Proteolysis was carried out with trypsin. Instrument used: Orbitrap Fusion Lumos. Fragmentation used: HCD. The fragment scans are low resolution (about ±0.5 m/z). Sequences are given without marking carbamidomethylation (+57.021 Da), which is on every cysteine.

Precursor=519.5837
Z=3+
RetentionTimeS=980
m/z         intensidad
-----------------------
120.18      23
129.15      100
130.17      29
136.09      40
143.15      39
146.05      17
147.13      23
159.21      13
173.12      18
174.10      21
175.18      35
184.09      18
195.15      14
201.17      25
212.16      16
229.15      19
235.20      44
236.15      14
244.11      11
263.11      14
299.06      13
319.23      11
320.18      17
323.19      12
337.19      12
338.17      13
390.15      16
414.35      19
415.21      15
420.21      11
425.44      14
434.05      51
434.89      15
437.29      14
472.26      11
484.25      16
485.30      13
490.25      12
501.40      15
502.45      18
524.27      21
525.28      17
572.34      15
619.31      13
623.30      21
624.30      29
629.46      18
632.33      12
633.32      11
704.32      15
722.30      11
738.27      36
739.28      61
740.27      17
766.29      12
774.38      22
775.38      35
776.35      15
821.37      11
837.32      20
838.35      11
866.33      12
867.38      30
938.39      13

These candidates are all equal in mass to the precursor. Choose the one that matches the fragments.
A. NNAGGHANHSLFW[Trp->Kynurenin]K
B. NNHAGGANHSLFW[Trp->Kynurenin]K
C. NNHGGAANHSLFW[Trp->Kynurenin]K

A

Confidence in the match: 0.90
Assignments:
m/z 120.18: immonium F
m/z 129.15: y(1)-H2O
m/z 147.13: y(1)
m/z 201.17: a(2)
m/z 229.15: b(2)
m/z 319.23: y(2)-H2O
m/z 320.18: y(2)-NH3
m/z 337.19: y(2)
m/z 414.35: b(5)
m/z 437.29: b(9)++
m/z 484.25: y(3)
m/z 572.34: y(9)++
m/z 629.46: y(11)++
m/z 821.37: y(6)